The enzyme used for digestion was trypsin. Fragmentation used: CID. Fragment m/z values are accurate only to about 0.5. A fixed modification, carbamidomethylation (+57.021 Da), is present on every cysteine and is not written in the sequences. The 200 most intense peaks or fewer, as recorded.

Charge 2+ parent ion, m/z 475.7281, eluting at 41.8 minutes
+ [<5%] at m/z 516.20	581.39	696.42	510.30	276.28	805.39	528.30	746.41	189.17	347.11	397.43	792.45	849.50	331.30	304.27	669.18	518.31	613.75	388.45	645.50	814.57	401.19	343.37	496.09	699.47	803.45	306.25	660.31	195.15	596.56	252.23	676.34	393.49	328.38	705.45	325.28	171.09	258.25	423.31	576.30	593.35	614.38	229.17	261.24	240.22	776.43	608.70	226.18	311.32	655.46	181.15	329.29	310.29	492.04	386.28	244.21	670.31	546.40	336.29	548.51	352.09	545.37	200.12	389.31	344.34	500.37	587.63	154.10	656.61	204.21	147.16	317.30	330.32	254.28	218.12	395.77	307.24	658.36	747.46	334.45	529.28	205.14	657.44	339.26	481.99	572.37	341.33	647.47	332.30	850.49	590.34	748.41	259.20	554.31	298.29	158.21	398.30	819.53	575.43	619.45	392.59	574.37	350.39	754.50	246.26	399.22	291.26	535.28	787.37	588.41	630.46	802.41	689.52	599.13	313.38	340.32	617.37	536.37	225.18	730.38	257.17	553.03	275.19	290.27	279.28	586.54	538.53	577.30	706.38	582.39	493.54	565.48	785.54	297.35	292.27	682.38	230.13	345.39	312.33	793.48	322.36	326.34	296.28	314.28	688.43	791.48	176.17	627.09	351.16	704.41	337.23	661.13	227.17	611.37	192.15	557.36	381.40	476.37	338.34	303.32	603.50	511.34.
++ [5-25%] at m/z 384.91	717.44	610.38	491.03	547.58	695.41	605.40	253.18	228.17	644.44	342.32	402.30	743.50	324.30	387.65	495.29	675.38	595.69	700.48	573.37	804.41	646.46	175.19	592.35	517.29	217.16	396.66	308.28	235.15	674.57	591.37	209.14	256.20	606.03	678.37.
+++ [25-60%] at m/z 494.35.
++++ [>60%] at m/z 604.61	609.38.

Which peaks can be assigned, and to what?
y1 +R 175.19
y2 +T 276.28
y3 +F 423.31
y4 +A 494.35
y5 +D 609.38
y6 +H 746.41
y7 +G 803.45
y7²⁺ 402.30
b3 +FGH 342.32
b5 +DA 528.30
b6 +F 675.38
b7 +T 776.43
y5-H2O 591.37
b3-H2O 324.30
b5-H2O 510.30
y4 M+1 495.29
b5-H2O M+1 511.34
b5 M+1 529.28
y5 M+1 610.38
b6 M+1 676.34
y6 M+1 747.46

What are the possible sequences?
#1 FGHDAFTR (secure, 99%)

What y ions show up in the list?
y1, y2, y3, y4, y5, y6 and y7.

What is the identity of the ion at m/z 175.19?
m/z 175.19 = y1; the last residue (R), charge 1+.

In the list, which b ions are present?
b3, b5, b6 and b7.

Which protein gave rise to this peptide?
Chaperone protein DnaJ (dnaJ, Q6MNG0, Bdellovibrio bacteriovorus), residues 70 to 77.